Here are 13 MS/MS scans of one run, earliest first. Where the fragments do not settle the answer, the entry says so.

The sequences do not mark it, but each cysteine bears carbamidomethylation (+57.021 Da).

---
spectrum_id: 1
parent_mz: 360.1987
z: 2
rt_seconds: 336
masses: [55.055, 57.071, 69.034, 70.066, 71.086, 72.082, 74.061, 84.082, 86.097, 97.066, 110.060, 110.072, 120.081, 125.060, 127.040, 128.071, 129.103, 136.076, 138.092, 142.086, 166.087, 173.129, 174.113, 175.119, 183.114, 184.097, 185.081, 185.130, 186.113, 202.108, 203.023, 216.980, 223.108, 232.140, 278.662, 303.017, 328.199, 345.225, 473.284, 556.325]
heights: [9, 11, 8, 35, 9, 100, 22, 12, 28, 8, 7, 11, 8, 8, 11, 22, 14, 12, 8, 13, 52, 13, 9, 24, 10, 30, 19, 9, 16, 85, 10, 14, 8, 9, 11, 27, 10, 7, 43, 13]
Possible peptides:
- VM[Oxidation]GALGR (high)
Error: +4.5 ppm | Species: Nitrospira moscoviensis | Neutral mass: 718.383 Da
What each peak is: 175.119 = y1, 232.140 = y2, 345.225 = y3, 473.284 = y5, 328.199 = y3-NH3, 183.114 = b2-CH4SO, 72.082 = Imm-V, 86.097 = Imm-L/I

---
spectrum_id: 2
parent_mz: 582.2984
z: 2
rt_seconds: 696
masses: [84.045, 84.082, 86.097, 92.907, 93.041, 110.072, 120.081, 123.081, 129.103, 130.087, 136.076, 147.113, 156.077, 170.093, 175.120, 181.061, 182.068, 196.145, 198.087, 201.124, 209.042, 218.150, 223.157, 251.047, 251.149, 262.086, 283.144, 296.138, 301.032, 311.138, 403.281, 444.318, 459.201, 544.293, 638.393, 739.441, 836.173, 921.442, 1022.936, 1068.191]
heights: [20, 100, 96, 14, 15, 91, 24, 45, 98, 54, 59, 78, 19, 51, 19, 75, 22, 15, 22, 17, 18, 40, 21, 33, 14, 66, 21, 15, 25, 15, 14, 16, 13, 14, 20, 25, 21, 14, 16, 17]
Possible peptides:
- NM[Oxidation]YTGHILAK (high)
Error: +1.5 ppm | Species: Nitrospira moscoviensis | Neutral mass: 1162.582 Da
What each peak is: 147.113 = y1, 218.150 = y2, 444.318 = y4, 638.393 = y6, 739.441 = y7, 262.086 = b2, 129.103 = y1-H2O, 130.087 = y1-NH3, 201.124 = y2-NH3, 198.087 = b2-CH4SO, 223.157 = int. HI-CO, 251.149 = int. HI, 296.138 = int. TGH, 459.201 = int. YTGH, 84.082 = Imm-K-NH3, 86.097 = Imm-L/I, 110.072 = Imm-H, 136.076 = Imm-Y

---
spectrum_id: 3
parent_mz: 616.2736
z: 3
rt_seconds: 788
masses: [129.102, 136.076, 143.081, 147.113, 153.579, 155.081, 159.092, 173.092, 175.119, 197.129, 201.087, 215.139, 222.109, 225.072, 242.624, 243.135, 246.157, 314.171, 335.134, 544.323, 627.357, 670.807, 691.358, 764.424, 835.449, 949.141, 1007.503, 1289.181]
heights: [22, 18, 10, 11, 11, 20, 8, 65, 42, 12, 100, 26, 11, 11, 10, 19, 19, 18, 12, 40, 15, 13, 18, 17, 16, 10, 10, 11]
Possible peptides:
- AEIEGEM[Oxidation]GDAHM[Oxidation]GLQAR (fairly high)
Error: +0.2 ppm | Species: Nitrospira moscoviensis | Neutral mass: 1845.799 Da
What each peak is: 175.119 = y1, 246.157 = y2, 544.323 = y5, 691.358 = y6, 201.087 = b2, 314.171 = b3, 627.357 = y6-CH4SO, 764.424 = y7-CH4SO, 1007.503 = y10-CH4SO, 173.092 = a2, 215.139 = int. EI-CO, 243.135 = int. EI

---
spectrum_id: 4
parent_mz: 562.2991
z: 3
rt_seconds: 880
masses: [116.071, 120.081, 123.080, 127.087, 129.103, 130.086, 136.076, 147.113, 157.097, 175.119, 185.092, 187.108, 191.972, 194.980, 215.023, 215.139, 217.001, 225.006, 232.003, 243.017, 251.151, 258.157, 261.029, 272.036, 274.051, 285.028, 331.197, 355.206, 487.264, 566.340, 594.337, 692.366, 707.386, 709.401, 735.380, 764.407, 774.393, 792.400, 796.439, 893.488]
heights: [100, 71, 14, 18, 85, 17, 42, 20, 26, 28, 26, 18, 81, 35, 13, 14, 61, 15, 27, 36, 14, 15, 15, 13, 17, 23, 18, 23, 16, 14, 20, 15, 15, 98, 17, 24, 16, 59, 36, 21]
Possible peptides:
- TRQTFTGPSPTRPAAP (high)
Error: +3.7 ppm | Species: Nitrospira moscoviensis | Neutral mass: 1683.875 Da
What each peak is: 116.071 = y1, 187.108 = y2, 709.401 = y7, 355.206 = y7++, 796.439 = y8, 893.488 = y9, 258.157 = b2, 487.264 = b4, 735.380 = b6, 792.400 = b7, 594.337 = y6-H2O, 774.393 = b7-H2O, 707.386 = a6, 764.407 = a7, 157.097 = int. PS-CO, 185.092 = int. PS, 120.081 = Imm-F

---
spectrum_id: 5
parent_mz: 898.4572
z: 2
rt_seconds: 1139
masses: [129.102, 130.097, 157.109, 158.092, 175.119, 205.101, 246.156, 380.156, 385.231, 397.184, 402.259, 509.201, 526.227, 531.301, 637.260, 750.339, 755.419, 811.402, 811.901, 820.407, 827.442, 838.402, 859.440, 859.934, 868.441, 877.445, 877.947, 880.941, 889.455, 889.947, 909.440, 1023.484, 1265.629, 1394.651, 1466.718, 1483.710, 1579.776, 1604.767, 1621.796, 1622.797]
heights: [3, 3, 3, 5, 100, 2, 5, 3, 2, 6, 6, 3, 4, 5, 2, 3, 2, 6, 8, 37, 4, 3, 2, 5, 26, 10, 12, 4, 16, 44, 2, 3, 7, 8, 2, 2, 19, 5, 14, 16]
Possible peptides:
- [Gln->pyro-Glu]-QEREQLAANLEEARR (high)
Error: +1.4 ppm | Species: Nitrospira moscoviensis | Neutral mass: 1794.900 Da
What each peak is: 175.119 = y1, 402.259 = y3, 531.301 = y4, 397.184 = b3, 526.227 = b4, 838.402 = b7, 909.440 = b8, 1023.484 = b9, 1265.629 = b11, 1394.651 = b12, 1621.796 = b14, 811.402 = b14++, 157.109 = y1-H2O, 158.092 = y1-NH3, 385.231 = y3-NH3, 755.419 = y6-H2O, 380.156 = b3-NH3, 509.201 = b4-NH3, 637.260 = b5-NH3, 750.339 = b6-NH3, 820.407 = b7-H2O, 1604.767 = b14-NH3, 889.455 = parent-H2O++, 889.947 = parent-NH3++, 811.901 = b14++ M+1, 1622.797 = b14 M+1

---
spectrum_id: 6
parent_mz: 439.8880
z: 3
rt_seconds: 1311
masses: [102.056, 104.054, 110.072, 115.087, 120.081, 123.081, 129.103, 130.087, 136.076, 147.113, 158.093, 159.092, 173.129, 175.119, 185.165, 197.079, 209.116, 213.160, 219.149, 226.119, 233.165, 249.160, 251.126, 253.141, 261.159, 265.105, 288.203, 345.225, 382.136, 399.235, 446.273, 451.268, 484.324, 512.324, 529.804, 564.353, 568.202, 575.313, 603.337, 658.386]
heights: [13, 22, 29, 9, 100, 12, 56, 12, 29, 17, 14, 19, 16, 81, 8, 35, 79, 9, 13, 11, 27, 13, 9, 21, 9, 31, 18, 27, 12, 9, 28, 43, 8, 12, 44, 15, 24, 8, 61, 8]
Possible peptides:
- DEHADVSLYLR (high)
Error: +4.6 ppm | Species: Nitrospira moscoviensis | Neutral mass: 1316.642 Da
What each peak is: 175.119 = y1, 288.203 = y2, 451.268 = y3, 564.353 = y4, 382.136 = b3, 568.202 = b5, 158.093 = y1-NH3, 102.056 = Imm-E, 110.072 = Imm-H, 136.076 = Imm-Y

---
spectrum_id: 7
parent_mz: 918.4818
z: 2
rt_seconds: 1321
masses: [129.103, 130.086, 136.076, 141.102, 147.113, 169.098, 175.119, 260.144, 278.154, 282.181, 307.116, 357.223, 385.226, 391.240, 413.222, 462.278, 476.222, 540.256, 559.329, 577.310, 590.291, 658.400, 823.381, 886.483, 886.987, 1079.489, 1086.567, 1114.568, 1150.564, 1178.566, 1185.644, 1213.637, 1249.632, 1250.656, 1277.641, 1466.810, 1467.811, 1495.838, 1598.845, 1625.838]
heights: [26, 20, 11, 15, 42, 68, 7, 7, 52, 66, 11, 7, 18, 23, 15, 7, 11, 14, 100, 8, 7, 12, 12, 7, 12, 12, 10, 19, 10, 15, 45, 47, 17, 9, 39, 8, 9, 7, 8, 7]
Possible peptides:
- LRDM[Oxidation]YQQQVVPALMK (high)
Error: +3.1 ppm | Species: Nitrospira moscoviensis | Neutral mass: 1834.949 Da
What each peak is: 147.113 = y1, 278.154 = y2, 391.240 = y3, 462.278 = y4, 559.329 = y5, 658.400 = y6, 385.226 = b3, 823.381 = b6, 476.222 = b7++, 1079.489 = b8, 540.256 = b8++, 1178.566 = b9, 1277.641 = b10, 129.103 = y1-H2O, 130.086 = y1-NH3, 260.144 = y2-H2O, 1114.568 = b9-CH4SO, 1213.637 = b10-CH4SO, 357.223 = a3, 886.483 = parent-CH4SO++, 141.102 = int. PA-CO, 169.098 = int. PA, 282.181 = int. PAL, 413.222 = int. PALM, 136.076 = Imm-Y, 886.987 = parent-CH4SO++ M+1

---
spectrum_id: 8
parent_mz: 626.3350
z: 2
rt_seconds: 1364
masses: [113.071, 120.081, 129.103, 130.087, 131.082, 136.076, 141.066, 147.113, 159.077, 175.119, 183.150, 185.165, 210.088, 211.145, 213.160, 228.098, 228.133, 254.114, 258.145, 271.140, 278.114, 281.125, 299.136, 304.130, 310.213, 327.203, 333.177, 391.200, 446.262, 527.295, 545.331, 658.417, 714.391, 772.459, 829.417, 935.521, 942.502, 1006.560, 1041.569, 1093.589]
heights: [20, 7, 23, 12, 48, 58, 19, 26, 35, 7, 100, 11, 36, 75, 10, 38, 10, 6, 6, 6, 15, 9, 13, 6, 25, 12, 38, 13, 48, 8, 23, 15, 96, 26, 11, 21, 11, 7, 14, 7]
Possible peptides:
- GTSAYNLVLGEK (high)
Error: +3.8 ppm | Species: Nitrospira moscoviensis | Neutral mass: 1250.655 Da
What each peak is: 147.113 = y1, 333.177 = y3, 446.262 = y4, 545.331 = y5, 658.417 = y6, 772.459 = y7, 935.521 = y8, 1006.560 = y9, 1093.589 = y10, 159.077 = b2, 129.103 = y1-H2O, 130.087 = y1-NH3, 258.145 = y2-H2O, 141.066 = b2-H2O, 228.098 = b3-H2O, 299.136 = b4-H2O, 131.082 = a2, 185.165 = int. LV-CO, 213.160 = int. LV, 228.133 = int. NL, 278.114 = int. YN, 327.203 = int. NLV, 391.200 = int. YNL, 136.076 = Imm-Y

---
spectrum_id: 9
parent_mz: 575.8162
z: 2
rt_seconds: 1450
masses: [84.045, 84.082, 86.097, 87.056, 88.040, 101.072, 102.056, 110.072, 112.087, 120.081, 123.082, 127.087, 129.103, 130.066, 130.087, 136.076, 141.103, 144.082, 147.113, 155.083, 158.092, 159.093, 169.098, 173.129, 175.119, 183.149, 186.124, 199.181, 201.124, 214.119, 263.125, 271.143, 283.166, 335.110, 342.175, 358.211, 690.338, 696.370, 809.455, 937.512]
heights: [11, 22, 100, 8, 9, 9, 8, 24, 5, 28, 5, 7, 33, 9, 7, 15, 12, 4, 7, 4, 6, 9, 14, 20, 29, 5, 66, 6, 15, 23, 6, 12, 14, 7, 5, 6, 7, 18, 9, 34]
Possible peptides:
- NVGAISAYLSR (high)
Error: +3.1 ppm | Species: Nitrospira moscoviensis | Neutral mass: 1149.618 Da
What each peak is: 175.119 = y1, 696.370 = y6, 809.455 = y7, 937.512 = y9, 214.119 = b2, 271.143 = b3, 342.175 = b4, 158.092 = y1-NH3, 358.211 = y3-NH3, 87.056 = a1, 186.124 = a2, 173.129 = int. IS-CO, 201.124 = int. IS, 86.097 = Imm-L/I, 112.087 = Imm-R-NH3, 136.076 = Imm-Y

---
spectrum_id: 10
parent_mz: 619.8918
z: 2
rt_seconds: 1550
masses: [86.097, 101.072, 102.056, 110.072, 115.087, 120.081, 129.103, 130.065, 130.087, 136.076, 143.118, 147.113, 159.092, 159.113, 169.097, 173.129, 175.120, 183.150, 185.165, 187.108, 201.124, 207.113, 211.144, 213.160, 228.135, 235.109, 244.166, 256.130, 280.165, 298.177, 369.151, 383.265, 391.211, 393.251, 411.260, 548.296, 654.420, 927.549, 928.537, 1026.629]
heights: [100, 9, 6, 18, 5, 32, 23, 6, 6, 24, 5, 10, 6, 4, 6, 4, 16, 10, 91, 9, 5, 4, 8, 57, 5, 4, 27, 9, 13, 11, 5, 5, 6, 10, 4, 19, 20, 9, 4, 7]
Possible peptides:
- VIVSSVPLSIPK (fairly high)
Error: +3.6 ppm | Species: Nitrospira moscoviensis | Neutral mass: 1237.769 Da
What each peak is: 147.113 = y1, 244.166 = y2, 654.420 = y6, 927.549 = y9, 1026.629 = y10, 213.160 = b2, 129.103 = y1-H2O, 130.087 = y1-NH3, 185.165 = a2, 159.113 = int. VS-CO, 169.097 = int. VS-H2O, 173.129 = int. LS-CO, 183.150 = int. PL-CO, 187.108 = int. VS, 201.124 = int. LS, 211.144 = int. PL, 280.165 = int. PLS-H2O, 298.177 = int. PLS, 411.260 = int. PLSI, 86.097 = Imm-L/I

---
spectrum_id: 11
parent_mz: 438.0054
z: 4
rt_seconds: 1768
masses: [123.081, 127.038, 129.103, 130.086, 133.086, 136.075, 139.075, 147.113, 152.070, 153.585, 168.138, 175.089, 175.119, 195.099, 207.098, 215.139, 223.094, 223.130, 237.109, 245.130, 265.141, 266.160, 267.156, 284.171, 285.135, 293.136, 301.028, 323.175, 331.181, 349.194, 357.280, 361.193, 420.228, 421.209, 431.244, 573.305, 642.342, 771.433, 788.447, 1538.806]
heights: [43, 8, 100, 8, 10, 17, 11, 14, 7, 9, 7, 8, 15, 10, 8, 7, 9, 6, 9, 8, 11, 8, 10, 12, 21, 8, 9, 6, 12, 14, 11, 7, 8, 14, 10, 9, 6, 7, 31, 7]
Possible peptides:
- KMALELFKPFIFHK (fairly high)
Error: +4.4 ppm | Species: Nitrospira moscoviensis | Neutral mass: 1747.992 Da
What each peak is: 147.113 = y1, 284.171 = y2, 431.244 = y3, 788.447 = y6, 331.181 = b3, 573.305 = b5, 129.103 = y1-H2O, 130.086 = y1-NH3, 266.160 = y2-H2O

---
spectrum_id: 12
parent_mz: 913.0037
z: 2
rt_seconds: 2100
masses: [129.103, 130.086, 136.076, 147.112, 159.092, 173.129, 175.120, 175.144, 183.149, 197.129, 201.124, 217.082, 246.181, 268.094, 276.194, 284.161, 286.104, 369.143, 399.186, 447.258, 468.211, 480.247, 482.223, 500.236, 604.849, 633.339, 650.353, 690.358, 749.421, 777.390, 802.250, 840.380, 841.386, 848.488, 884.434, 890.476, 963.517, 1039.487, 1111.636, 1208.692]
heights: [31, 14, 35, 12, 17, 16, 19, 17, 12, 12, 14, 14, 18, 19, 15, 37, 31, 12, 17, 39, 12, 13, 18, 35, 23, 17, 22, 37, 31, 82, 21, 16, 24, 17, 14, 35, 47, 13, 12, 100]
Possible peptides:
- DTSLTVPPGVEGIVVDVK (fairly high)
Error: +2.6 ppm | Species: Nitrospira moscoviensis | Neutral mass: 1823.993 Da
What each peak is: 147.112 = y1, 246.181 = y2, 1111.636 = y11, 1208.692 = y12, 604.849 = y12++, 217.082 = b2, 129.103 = y1-H2O, 130.086 = y1-NH3, 286.104 = b3-H2O, 399.186 = b4-H2O, 500.236 = b5-H2O, 480.247 = int. PPGVE

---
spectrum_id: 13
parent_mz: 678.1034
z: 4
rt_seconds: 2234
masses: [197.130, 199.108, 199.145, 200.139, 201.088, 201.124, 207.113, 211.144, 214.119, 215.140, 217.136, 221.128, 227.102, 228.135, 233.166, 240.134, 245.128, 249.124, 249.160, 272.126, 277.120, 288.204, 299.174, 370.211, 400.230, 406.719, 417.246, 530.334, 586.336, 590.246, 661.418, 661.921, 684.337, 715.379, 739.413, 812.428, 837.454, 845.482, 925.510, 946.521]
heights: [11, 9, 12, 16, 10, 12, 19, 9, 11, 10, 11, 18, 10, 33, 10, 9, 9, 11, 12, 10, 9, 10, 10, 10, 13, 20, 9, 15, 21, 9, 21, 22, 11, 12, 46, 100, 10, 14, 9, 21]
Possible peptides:
- EAPSFEEIVKSYEKFIPEADRPK (low)
Neutral mass: 2708.384 Da
What each peak is: 586.336 = y5, 715.379 = y6, 812.428 = y7, 406.719 = y7++, 925.510 = y8, 201.088 = b2, 590.246 = int. PSFEE

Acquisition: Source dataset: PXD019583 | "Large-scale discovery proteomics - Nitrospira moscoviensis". The sample was obtained from Nitrospira moscoviensis. Sample details: strain: M-1; genome: NZ_CP011801.1; material: cells; medium: NOB mineral salts medium with nitrite; setting: membrane bioreactor, steady state; extract: membrane protein fraction (DDM solubilised). The protein sample was treated with trypsin for digestion. Source instrument: Q Exactive.